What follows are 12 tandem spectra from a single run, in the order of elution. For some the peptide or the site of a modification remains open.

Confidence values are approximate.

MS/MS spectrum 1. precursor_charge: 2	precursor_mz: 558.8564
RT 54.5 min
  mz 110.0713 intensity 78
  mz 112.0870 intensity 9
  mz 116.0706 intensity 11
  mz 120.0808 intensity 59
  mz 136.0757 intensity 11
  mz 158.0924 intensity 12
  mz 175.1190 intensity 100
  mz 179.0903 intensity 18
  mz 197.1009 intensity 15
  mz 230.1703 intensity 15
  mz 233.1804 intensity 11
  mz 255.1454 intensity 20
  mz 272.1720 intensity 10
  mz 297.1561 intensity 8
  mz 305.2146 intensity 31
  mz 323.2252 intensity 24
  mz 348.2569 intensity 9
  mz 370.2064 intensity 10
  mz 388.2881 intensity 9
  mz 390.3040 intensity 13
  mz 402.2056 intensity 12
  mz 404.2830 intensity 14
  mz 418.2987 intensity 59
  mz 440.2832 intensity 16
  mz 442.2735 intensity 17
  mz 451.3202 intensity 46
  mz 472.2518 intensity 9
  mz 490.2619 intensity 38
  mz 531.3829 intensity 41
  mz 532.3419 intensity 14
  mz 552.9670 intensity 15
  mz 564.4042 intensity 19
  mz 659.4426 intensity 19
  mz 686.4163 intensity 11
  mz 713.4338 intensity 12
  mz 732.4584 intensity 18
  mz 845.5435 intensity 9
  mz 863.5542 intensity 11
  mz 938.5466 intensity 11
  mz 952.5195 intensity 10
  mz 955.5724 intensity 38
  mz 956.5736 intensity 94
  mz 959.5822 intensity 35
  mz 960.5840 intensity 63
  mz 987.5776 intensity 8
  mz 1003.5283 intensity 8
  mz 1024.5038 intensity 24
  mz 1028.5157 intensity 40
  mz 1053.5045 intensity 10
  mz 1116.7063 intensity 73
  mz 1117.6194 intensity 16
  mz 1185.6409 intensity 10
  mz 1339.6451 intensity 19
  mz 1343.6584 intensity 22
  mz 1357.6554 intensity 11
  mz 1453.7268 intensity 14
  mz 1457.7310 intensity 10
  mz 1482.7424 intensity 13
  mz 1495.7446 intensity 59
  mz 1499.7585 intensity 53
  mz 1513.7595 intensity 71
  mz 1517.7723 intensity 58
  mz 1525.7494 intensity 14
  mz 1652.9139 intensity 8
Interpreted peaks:
175.12: y1
272.17: y2
713.43: y6
404.28: b1
532.34: b2
732.46: b4
845.54: b5
158.09: y1-NH3
255.15: y2-NH3
1116.71: precursor
112.09: immonium R-NH3
305.21: whole tag
Best candidate: [+304.2071]-VQLSLPR
Estimated probability: 55%
Could also be: [+304.2071]-VLASGLPR, probability 5%; none of these, probability 40%
The fragments do not clearly separate these candidates.

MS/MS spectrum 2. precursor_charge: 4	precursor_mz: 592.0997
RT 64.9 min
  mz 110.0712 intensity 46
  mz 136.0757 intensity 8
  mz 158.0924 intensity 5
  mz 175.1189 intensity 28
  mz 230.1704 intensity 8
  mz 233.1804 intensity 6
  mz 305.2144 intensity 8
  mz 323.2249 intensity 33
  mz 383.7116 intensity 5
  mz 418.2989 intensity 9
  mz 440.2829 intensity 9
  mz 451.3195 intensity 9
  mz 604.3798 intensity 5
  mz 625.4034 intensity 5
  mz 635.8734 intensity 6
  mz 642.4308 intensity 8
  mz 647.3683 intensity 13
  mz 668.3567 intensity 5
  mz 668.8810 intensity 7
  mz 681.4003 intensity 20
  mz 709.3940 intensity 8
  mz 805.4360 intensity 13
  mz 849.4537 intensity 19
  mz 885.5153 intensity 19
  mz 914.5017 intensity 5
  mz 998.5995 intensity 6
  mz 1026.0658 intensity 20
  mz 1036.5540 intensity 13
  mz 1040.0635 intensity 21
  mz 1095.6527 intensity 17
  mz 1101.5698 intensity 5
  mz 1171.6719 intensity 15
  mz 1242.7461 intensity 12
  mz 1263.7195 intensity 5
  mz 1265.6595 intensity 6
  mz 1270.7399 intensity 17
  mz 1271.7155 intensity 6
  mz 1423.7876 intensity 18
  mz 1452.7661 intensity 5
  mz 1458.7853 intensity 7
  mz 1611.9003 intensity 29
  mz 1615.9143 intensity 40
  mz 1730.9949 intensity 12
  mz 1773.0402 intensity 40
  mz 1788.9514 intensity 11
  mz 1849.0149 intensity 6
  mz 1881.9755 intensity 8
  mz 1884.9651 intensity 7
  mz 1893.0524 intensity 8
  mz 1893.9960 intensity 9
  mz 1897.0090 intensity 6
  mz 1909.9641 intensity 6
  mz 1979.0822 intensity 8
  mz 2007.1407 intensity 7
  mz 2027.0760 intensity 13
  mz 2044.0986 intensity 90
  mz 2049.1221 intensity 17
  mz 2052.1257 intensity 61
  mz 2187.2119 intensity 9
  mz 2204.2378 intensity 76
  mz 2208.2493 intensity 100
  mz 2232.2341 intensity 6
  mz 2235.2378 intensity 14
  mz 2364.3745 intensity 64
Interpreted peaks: none
Best candidate: no peptide assigned

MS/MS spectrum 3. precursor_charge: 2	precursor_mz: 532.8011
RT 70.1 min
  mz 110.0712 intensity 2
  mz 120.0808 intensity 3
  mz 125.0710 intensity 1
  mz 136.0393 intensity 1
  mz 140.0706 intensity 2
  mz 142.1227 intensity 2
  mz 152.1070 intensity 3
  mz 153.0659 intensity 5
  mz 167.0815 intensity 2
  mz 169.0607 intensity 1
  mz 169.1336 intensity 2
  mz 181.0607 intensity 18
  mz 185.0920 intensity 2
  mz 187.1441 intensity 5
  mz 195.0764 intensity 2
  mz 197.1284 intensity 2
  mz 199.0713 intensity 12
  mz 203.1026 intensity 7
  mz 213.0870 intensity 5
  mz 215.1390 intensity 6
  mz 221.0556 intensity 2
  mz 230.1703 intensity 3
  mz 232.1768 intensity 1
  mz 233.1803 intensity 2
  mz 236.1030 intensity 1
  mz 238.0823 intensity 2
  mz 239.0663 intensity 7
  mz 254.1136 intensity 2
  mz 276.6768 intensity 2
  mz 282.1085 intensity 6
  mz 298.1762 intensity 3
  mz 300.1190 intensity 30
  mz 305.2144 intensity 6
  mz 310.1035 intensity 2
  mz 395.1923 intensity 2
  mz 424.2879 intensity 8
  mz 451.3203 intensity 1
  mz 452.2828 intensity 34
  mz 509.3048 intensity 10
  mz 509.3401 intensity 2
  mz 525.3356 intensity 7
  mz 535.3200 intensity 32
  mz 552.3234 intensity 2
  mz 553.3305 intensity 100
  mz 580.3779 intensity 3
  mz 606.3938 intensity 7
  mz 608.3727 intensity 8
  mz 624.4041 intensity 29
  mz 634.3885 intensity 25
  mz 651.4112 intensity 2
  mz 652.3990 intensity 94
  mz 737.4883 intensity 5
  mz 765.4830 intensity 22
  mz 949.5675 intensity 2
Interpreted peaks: none
Best candidate: none found

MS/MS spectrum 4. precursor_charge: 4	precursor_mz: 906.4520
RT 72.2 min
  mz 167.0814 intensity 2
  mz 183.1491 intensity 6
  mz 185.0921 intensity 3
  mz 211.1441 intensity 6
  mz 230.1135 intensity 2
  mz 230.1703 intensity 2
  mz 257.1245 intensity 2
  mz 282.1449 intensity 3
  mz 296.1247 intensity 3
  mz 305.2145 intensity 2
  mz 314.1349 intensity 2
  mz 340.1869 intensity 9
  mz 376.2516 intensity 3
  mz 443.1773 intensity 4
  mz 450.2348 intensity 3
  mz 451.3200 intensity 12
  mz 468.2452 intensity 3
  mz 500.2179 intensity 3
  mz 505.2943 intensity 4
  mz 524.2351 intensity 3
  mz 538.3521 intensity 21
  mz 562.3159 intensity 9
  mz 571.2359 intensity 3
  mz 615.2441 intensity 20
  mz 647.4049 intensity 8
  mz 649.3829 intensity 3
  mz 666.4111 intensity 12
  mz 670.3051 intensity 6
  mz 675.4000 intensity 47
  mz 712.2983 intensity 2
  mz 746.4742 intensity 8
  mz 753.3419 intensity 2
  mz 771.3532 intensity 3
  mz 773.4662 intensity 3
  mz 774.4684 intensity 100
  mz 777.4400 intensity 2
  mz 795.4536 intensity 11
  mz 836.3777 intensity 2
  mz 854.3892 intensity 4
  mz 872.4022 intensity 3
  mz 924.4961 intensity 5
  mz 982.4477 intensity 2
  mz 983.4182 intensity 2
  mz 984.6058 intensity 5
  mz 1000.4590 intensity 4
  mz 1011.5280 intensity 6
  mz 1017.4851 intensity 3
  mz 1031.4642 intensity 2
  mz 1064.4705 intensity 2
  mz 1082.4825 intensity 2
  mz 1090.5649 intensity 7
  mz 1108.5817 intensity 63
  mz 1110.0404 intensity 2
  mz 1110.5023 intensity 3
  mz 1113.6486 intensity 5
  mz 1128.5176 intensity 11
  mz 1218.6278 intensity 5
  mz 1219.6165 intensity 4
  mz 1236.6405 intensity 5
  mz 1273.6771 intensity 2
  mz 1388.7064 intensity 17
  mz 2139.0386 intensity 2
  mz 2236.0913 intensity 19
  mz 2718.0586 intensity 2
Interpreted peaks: none
Best candidate: no peptide assigned

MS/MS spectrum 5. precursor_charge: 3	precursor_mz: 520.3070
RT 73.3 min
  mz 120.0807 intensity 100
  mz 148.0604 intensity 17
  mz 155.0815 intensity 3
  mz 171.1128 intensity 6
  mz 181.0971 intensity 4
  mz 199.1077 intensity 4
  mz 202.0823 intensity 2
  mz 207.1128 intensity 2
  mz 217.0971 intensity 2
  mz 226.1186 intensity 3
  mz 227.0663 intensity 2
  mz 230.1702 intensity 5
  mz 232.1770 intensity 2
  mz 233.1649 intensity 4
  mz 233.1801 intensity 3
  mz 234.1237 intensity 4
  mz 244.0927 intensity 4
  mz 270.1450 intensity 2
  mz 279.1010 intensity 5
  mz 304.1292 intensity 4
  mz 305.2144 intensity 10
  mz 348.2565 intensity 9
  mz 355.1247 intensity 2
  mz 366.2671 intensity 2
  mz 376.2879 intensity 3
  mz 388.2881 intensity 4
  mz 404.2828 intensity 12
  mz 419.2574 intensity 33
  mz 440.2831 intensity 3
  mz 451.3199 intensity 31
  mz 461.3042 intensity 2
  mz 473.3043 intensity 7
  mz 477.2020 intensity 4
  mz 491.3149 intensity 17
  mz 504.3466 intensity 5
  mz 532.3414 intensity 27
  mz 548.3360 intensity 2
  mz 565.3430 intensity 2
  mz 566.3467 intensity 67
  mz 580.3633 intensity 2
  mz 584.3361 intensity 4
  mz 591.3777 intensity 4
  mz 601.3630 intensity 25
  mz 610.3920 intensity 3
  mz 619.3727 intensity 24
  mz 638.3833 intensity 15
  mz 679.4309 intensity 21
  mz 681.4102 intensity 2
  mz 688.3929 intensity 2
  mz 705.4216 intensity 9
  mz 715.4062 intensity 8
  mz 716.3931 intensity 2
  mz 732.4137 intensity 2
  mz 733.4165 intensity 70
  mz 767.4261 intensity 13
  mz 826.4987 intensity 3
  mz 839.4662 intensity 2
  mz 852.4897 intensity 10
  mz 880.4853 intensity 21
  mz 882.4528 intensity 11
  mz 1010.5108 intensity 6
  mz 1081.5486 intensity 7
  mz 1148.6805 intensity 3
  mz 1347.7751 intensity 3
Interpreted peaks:
451.32: y1
580.36: y2
679.43: y3
826.50: y4
619.37: b3
733.42: b4
880.49: b5
601.36: b3-H2O
715.41: b4-H2O
716.39: b4-NH3
591.38: a3
705.42: a4
852.49: a5
120.08: immonium F
305.21: whole tag
Best candidate: [+304.2071]-TVNNFVEK[+304.2071]
Estimated probability: 65%
Could also be: [+304.2071]-VTNNFVEK[+304.2071], probability 10%; none of these, probability 25%
The order of two neighbouring residues is in doubt.

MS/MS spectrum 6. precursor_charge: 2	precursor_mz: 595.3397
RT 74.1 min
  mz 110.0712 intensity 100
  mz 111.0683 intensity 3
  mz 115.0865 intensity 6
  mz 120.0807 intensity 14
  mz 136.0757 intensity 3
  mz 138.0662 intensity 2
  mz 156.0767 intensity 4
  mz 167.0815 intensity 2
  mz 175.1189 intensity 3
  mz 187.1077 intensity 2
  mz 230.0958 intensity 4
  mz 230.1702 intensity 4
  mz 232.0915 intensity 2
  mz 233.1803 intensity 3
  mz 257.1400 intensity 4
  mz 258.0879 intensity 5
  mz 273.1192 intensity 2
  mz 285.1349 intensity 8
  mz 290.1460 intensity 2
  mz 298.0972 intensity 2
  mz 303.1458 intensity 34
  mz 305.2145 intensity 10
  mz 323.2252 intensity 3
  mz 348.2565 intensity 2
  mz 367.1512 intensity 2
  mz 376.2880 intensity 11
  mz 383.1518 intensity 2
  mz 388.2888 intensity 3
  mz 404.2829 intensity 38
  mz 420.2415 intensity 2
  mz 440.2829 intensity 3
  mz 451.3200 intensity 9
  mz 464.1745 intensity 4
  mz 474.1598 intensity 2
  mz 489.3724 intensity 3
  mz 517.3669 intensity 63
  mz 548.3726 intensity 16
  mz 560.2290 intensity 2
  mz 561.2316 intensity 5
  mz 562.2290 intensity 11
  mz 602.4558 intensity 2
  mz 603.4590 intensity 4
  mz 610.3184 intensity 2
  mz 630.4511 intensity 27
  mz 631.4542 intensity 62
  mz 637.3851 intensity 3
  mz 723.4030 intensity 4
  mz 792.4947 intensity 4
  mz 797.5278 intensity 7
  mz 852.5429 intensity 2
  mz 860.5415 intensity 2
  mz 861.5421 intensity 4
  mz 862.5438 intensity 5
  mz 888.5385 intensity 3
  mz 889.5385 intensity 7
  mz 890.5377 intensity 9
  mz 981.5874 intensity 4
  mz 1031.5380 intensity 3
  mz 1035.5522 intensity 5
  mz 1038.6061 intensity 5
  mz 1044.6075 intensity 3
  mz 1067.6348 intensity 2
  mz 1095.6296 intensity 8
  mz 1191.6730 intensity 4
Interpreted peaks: none
Best candidate: no reliable match

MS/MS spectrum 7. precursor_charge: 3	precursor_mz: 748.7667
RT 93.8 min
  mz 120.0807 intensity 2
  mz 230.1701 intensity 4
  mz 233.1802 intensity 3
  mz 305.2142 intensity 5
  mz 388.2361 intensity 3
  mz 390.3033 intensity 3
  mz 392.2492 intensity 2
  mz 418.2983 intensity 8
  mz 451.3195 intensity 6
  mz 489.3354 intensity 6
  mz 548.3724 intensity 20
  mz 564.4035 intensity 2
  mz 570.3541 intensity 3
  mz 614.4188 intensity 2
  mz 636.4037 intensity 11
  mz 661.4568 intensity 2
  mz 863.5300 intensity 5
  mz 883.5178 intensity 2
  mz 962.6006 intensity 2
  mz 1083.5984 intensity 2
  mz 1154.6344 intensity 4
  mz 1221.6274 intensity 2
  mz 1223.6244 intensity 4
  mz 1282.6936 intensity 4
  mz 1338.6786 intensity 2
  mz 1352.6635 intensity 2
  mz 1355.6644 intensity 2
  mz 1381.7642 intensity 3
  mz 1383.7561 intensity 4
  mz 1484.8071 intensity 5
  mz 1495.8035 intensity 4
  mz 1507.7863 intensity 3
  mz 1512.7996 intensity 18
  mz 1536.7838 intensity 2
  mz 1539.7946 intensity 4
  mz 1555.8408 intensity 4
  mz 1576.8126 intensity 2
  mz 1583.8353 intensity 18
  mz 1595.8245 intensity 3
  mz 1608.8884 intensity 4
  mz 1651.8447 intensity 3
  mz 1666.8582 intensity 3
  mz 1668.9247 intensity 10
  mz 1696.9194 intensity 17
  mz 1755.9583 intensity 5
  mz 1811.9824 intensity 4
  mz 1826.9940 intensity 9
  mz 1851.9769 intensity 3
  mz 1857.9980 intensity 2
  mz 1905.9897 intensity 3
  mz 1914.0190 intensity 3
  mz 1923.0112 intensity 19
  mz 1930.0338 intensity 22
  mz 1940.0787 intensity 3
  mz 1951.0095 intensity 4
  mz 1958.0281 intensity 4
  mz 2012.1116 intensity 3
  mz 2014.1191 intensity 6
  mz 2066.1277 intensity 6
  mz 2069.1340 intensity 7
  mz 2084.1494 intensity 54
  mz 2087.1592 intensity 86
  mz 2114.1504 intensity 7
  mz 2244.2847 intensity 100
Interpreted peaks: none
Best candidate: no peptide assigned

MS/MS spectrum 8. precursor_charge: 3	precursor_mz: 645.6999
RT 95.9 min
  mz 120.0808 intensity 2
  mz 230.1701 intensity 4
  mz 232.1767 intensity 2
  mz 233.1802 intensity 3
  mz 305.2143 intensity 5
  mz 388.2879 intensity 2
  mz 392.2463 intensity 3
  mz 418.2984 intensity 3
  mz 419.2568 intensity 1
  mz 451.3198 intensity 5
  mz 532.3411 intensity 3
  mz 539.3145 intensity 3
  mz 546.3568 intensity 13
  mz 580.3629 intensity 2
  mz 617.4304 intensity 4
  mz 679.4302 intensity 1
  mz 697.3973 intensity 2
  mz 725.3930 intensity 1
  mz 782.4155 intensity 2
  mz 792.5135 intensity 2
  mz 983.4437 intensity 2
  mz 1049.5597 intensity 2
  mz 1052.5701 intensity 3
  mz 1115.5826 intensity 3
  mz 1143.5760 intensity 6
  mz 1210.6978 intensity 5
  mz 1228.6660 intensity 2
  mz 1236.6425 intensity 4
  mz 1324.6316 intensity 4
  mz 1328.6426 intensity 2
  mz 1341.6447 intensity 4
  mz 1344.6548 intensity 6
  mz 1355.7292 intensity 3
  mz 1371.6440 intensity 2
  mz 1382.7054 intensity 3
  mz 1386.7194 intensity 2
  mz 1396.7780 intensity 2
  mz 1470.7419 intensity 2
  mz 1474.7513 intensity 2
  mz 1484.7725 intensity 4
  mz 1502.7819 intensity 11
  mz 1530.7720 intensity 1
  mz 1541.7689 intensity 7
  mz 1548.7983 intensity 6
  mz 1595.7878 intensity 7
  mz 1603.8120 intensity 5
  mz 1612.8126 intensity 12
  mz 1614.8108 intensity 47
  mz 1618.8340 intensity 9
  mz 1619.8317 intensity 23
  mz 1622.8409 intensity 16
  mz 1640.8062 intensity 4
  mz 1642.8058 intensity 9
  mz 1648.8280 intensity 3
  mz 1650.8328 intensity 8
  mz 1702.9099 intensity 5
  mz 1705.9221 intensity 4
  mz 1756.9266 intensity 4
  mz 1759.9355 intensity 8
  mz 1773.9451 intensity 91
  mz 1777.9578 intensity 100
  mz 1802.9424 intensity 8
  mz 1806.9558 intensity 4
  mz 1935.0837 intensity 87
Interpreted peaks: none
Best candidate: no confident match

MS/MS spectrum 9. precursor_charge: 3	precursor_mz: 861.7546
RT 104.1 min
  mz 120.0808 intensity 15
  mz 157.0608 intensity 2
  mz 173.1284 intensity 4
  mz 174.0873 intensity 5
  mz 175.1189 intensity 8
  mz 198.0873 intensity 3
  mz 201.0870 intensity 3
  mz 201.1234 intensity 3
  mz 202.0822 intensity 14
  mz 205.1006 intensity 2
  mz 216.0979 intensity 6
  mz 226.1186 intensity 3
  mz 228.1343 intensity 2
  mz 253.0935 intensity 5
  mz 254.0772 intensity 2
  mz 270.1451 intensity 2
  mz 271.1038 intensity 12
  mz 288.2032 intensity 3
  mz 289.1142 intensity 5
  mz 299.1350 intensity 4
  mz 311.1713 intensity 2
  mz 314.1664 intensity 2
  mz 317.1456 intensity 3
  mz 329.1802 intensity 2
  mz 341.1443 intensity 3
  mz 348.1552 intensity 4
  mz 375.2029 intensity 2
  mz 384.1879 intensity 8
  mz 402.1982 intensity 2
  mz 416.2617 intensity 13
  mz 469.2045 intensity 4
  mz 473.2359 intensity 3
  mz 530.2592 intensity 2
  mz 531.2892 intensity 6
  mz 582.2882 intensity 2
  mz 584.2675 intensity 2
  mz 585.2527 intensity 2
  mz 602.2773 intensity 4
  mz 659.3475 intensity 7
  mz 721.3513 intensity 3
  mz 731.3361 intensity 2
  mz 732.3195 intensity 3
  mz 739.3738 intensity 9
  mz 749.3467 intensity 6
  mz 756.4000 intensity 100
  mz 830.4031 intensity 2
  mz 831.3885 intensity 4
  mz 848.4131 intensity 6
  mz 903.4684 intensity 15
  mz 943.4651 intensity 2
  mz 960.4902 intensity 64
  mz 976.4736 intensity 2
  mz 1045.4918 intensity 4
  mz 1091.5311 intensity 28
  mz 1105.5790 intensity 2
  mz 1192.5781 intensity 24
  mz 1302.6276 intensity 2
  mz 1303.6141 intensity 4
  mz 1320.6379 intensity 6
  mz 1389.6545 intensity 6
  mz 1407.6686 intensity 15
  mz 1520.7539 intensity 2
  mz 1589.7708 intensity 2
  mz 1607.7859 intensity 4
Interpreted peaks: none
Best candidate: unidentified

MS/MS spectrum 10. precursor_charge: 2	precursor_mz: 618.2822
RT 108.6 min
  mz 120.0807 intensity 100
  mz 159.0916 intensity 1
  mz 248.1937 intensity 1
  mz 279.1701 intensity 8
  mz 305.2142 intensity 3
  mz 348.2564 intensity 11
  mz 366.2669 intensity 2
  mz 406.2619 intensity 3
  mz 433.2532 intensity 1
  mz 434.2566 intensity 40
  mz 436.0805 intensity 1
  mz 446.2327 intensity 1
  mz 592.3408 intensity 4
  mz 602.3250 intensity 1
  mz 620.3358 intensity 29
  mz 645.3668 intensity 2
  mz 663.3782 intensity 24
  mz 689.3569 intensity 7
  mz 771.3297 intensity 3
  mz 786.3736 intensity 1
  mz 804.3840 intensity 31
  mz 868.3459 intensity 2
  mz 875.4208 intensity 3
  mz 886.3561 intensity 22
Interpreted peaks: none
Best candidate: not identified

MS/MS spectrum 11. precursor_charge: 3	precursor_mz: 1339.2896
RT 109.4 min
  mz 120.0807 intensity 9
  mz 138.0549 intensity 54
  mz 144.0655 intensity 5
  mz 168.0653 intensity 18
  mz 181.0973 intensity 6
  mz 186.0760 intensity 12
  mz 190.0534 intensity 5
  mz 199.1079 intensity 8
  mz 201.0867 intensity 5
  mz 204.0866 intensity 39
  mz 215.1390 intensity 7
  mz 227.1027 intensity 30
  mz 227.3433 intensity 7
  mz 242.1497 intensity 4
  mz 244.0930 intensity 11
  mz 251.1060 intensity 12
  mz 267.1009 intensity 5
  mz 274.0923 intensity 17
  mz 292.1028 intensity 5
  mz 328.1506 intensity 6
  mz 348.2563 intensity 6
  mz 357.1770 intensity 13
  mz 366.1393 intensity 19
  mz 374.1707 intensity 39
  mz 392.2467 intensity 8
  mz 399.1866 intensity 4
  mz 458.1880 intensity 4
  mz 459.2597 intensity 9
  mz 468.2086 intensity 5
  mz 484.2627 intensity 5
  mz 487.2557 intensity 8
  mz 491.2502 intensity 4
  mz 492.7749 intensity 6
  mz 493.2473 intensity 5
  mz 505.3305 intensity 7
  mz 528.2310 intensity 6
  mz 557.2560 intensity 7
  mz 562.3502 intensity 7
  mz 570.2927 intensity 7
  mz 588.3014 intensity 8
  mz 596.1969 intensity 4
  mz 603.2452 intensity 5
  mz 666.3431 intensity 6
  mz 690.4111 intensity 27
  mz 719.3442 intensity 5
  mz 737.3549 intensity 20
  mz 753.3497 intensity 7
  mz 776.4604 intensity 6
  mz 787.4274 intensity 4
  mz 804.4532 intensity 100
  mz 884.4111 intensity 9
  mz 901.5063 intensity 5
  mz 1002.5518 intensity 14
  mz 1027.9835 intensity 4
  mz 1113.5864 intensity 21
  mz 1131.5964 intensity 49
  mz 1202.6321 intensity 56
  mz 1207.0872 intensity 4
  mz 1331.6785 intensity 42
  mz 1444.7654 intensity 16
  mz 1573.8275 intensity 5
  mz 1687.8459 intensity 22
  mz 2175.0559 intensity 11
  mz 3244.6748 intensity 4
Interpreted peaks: none
Best candidate: no reliable match

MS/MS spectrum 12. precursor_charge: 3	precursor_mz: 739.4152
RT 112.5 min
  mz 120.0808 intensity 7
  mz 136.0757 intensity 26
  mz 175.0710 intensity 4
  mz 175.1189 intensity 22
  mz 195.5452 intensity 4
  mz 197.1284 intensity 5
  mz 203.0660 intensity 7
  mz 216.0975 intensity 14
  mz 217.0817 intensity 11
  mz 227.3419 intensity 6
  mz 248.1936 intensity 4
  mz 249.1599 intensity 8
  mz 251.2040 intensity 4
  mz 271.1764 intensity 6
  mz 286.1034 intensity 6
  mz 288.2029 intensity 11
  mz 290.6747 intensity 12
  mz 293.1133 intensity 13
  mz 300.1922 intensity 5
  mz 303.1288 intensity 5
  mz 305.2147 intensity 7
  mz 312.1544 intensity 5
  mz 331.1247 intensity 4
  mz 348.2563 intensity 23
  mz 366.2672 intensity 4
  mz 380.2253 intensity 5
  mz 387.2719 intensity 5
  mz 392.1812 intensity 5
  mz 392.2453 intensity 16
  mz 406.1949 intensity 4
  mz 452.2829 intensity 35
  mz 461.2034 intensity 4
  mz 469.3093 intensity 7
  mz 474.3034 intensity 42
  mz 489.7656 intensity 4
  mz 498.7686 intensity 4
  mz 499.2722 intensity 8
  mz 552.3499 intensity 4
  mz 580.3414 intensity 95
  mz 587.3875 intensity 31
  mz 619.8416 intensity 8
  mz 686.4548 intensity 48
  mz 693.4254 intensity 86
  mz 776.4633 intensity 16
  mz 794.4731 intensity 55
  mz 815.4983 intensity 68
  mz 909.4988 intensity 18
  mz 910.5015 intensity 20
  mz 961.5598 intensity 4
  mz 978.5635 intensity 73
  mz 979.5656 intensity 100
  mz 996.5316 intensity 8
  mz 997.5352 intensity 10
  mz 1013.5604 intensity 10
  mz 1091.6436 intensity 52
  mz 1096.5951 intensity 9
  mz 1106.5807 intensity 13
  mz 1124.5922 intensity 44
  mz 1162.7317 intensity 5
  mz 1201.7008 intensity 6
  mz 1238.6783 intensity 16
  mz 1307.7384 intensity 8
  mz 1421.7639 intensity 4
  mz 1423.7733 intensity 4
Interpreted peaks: none
Best candidate: no confident match

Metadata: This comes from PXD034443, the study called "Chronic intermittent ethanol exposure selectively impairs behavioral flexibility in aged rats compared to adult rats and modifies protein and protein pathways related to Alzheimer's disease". The sample was prepared from Rattus norvegicus. Sample details: material: hippocampus; time: aged (70 weeks old at start); tmt mix: ethanol gavage and water gavage rats; fraction: 13. Digestion protease: trypsin. Instrument for these spectra: Q Exactive HF.